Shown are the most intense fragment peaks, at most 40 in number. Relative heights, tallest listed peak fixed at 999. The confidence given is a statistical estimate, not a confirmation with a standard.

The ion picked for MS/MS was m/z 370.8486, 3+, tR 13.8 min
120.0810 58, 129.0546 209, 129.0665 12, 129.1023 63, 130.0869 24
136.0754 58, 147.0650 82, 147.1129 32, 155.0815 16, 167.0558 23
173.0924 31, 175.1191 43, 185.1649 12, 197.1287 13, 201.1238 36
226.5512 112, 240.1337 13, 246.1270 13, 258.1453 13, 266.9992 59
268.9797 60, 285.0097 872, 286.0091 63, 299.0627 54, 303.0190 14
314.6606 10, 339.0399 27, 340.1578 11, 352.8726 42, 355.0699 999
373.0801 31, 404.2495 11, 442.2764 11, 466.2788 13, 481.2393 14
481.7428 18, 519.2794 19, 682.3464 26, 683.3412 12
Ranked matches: {"AEDLYDKEK": "90%"}
Chemical formula: C48H75N11O19
Monoisotopic mass: 1109.5241 Da
Mass error: -0.1 ppm
Measured neutral mass: 1109.524 Da
Explained peaks:
mz,ion
129.1023,y1-H2O
130.0869,y1-NH3
136.0754,Imm-Y
147.1129,y1
173.0924,a2
258.1453,y2-H2O
404.2495,y3
519.2794,y4
682.3464,y5

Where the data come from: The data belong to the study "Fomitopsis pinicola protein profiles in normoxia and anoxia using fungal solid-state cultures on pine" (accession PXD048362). The specimen is from Fomitopsis pinicola. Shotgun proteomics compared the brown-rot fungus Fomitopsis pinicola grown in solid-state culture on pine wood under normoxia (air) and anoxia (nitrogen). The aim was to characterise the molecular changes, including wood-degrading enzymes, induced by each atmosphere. Cleavage enzyme: trypsin. Instrument = Orbitrap Exploris 480.